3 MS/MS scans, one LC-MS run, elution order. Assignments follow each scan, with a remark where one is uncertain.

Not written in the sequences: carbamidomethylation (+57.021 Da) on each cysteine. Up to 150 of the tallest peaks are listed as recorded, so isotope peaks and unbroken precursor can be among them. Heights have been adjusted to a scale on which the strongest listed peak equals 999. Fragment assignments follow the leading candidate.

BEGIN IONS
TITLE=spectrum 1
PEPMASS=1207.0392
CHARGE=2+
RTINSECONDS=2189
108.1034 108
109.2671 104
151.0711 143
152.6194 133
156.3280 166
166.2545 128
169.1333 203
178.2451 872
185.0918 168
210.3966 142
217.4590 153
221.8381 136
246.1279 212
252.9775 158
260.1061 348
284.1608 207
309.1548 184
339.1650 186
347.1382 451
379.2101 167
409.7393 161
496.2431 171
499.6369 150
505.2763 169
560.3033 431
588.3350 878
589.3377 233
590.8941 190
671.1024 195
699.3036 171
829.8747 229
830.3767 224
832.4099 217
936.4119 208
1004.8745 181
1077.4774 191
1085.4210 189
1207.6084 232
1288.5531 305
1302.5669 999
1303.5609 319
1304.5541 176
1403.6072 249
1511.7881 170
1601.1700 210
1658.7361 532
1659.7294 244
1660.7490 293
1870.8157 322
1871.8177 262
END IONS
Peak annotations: y5 at 588.3350 | y7 +ED at 832.4099 | y11 at 1302.5669 | y12 +T at 1403.6072 | y15 +PSA at 1658.7361 | y15^2 at 829.8747 | y17 +PD at 1870.8157 | b2 +CV at 260.1061 | b3 +S at 347.1382 | int VSP at 284.1608 | y5 iso1 at 589.3377 | y15^2 iso1 at 830.3767 | y11 iso1 at 1303.5609 | y11 iso2 at 1304.5541 | y15 iso1 at 1659.7294 | y17 iso1 at 1871.8177
Suggested sequence: CVSPVPDPSATPEDEEDPK(+27.99)STK
Estimated confidence: unlikely
Could also be: CVSPVPDPSATPEDEEDPKS(+27.99)TK, unlikely; CVSPVPDPSATPEDEEDPKSTK(+27.99), unlikely; CVSPVPDPSATPEDEEDPKST(+27.99)K, unlikely

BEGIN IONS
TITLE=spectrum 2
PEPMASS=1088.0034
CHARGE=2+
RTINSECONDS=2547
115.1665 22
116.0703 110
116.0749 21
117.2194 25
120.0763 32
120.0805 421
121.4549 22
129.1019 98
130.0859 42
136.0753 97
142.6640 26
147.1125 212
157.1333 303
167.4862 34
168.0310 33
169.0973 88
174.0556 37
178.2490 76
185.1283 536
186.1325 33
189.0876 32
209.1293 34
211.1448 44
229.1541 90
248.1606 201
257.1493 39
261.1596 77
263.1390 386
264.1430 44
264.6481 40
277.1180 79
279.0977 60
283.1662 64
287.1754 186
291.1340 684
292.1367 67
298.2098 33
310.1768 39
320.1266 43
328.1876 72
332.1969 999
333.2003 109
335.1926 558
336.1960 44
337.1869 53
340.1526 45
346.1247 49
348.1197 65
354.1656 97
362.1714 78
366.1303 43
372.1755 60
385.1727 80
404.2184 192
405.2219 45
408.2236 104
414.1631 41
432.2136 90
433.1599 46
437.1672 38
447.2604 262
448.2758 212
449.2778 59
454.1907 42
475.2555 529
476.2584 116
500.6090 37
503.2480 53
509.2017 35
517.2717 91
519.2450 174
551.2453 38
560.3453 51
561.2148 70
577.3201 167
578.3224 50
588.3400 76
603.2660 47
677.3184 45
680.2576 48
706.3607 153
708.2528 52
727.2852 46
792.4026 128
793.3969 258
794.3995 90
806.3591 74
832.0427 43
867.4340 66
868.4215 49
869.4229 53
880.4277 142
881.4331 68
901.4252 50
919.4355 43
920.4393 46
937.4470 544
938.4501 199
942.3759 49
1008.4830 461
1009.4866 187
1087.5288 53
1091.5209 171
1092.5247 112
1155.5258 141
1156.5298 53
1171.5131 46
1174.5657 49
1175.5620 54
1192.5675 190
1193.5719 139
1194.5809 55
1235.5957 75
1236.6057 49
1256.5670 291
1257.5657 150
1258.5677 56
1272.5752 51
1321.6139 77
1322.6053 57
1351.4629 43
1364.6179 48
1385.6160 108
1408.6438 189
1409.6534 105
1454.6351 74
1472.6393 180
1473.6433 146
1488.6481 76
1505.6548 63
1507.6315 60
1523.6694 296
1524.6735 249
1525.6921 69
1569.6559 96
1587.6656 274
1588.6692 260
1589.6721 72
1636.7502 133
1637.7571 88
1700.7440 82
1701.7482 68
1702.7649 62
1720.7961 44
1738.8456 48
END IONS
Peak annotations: y1 +K at 147.1125 | y2 +T at 248.1606 | y3 +S at 335.1926 | y4 +I at 448.2758 | y5 +E at 577.3201 | y6 +E at 706.3607 | b2 +AI at 185.1283 | b3 +F at 332.1969 | y1-18 at 129.1019 | y1-17 at 130.0859 | a2 at 157.1333 | int EEI-18 at 354.1656 | int EEI at 372.1755 | int DSET at 433.1599 | imm F at 120.0805 | b2 iso1 at 186.1325 | b3 iso1 at 333.2003 | y3 iso1 at 336.1960 | y4 iso1 at 449.2778 | y5 iso1 at 578.3224
Suggested sequence: AIFEIDSETMAGSNEEISTK selected as M+3
Estimated confidence: likely
Could also be: AIFEIDSETMAGSN(+0.98)EEISTK selected as M+2, unlikely
Protein match: Band 7 protein (CTM50_04410, A0A2D3NAA1)

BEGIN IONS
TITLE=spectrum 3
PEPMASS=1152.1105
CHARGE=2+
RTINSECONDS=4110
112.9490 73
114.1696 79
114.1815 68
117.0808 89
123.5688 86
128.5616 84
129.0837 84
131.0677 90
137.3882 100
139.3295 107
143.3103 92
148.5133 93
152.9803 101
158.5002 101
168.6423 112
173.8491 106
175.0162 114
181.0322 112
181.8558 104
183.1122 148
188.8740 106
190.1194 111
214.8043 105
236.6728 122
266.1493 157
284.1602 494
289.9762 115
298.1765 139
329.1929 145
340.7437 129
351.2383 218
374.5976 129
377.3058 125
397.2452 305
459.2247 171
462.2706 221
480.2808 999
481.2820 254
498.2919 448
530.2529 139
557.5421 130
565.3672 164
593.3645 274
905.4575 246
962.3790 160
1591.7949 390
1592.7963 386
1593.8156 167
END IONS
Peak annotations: y14 at 1591.7949 | b2 +(+26.02)-VG at 183.1122 | b3 +T at 284.1602 | b4 +L at 397.2452 | b5 +T at 498.2919 | b3-18 at 266.1493 | b5-18 at 480.2808 | b6-18 at 593.3645 | int PDFV at 459.2247 | b5-18 iso1 at 481.2820 | y14 iso1 at 1592.7963
Suggested sequence: (+26.02)-VGTLTLTPDFVDITAEWSIAK
Estimated confidence: possible
Could also be: none found

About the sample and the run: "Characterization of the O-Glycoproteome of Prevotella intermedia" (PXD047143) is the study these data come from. Sample: Prevotella intermedia ATCC 25611 = DSM 20706. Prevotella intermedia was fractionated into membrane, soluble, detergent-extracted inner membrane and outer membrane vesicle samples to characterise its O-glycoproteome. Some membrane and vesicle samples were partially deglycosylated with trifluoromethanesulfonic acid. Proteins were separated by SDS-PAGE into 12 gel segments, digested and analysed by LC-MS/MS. Proteolysis: trypsin. The instrument used was Orbitrap Fusion Lumos.